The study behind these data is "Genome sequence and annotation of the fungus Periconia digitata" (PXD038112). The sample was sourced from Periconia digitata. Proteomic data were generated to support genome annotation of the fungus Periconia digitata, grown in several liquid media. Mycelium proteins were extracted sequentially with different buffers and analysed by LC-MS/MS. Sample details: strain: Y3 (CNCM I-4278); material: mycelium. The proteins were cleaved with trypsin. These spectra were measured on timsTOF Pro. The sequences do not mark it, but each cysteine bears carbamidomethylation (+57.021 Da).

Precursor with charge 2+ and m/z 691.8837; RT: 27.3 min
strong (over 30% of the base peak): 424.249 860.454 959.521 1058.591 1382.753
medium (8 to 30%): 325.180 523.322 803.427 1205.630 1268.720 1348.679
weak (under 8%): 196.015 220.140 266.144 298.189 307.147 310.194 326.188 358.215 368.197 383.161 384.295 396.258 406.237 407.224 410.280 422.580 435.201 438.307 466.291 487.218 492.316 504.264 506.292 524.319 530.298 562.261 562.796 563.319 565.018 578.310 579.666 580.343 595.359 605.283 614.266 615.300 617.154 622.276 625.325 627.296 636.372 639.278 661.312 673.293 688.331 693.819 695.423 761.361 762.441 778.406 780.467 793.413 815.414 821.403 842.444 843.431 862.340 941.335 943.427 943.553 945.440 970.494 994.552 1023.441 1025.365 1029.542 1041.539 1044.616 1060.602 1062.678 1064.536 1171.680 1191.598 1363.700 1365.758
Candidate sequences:
1. NPLVVGISVNSQR | 99%
Mods: none | Formula: C59H103N19O19 | Calculated monoisotopic mass: 1381.7678 Da | Precursor error: -10.8 ppm | Bonds covered: 7 of 12 | Order not shown by the fragments: I7-S8, V9-R13
Explained peaks:
803.427 → y(7)
860.454 → y(8)
959.521 → y(9)
1058.591 → y(10)
1171.680 → y(11)
1268.720 → y(12)
424.249 → b(4)
523.322 → b(5)
580.343 → b(6)
780.467 → b(8)
487.218 → y(4)-NH3
842.444 → y(8)-H2O
843.431 → y(8)-NH3
406.237 → b(4)-H2O
407.224 → b(4)-NH3
506.292 → b(5)-NH3
563.319 → b(6)-NH3
762.441 → b(8)-H2O
396.258 → a(4)